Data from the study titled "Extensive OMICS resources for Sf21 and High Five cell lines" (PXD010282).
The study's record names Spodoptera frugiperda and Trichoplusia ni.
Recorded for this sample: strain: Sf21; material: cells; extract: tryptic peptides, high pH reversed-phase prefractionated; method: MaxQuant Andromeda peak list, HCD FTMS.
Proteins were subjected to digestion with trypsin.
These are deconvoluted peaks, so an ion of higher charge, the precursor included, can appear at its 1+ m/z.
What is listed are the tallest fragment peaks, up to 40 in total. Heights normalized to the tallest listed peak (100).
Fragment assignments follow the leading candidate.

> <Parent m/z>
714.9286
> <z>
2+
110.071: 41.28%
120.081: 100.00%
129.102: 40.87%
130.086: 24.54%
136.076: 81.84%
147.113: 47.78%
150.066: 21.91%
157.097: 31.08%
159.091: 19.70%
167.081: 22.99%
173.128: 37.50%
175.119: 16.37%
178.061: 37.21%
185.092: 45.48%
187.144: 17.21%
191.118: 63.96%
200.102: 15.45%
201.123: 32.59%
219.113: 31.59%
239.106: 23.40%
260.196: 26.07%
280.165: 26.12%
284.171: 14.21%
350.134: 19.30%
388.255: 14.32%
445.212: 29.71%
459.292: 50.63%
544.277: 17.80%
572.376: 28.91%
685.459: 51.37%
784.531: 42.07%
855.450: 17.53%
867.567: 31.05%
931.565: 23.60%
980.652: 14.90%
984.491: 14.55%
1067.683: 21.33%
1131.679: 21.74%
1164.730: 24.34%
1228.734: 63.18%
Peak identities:
129.102,y1-H2O
130.086,y1-NH3
147.113,y1
173.128,a2
201.123,b2
260.196,y2
280.165,b3-H2O
388.255,y3
445.212,int PSLM[+15.9949]
459.292,y4
544.277,int PSLM[+15.9949]V
572.376,y5
685.459,y6
784.531,y7
867.567,y8-CH4SO
931.565,y8
980.652,y9-CH4SO
1067.683,y10-CH4SO
1131.679,y10
1164.730,y11-CH4SO
1228.734,y11
Top hit: ISPSLM[+15.9949]VLIAQIK, firm
Modifications: oxidation on M6
Molecular formula: C65H117N15O18S
Theoretical neutral mass: 1427.8422 Da
Explained intensity: 51%
Cleavages seen: 10 of 12
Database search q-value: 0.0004
Residues whose order the peaks leave open: I1-S2, S4-L5